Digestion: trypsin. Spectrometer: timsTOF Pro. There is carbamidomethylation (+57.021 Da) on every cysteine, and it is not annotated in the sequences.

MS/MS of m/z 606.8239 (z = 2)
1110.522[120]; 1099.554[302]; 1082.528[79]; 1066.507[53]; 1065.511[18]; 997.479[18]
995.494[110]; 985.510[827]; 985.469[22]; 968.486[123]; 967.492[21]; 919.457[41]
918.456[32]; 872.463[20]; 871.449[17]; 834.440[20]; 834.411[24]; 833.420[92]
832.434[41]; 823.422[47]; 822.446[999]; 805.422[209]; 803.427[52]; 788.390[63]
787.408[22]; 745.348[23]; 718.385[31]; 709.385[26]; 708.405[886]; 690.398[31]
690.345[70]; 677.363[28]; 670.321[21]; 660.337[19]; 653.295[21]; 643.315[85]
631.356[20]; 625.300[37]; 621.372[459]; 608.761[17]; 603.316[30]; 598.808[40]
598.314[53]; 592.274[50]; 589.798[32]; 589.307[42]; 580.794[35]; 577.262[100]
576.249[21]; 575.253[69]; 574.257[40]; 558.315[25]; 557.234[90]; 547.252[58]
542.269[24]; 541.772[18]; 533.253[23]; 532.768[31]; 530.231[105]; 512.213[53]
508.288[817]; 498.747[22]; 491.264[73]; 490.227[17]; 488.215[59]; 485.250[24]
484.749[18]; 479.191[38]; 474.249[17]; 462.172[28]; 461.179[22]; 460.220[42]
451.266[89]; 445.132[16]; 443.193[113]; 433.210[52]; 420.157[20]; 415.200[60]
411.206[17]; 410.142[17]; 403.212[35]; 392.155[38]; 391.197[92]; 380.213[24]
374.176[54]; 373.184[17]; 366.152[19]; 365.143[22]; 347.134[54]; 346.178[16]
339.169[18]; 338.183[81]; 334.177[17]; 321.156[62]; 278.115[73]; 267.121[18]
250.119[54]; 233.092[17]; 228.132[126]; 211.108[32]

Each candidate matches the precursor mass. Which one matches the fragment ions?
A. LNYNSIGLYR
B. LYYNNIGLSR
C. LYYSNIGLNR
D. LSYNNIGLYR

The answer is A.

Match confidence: 99%
Matched peaks:
  338.183 y2
  451.266 y3
  508.288 y4
  621.372 y5
  708.405 y6
  822.446 y7
  985.510 y8
  1099.554 y9
  228.132 b2
  391.197 b3
  592.274 b5
  321.156 y2-17
  491.264 y4-17
  690.398 y6-18
  805.422 y7-17
  403.212 y7-17^2
  967.492 y8-18
  968.486 y8-17
  484.749 y8-17^2
  1082.528 y9-17
  541.772 y9-17^2
  211.108 b2-17
  373.184 b3-18
  374.176 b3-17
  488.215 b4-17
  574.257 b5-18
  745.348 b7-17
  598.314 parent-17^2
  250.119 internal NY-28
  278.115 internal NY
  334.177 internal GLY
  347.134 internal YNS-18
  365.143 internal YNS
  392.155 internal NYN
  479.191 internal NYNS
  542.269 y9-17^2 isotope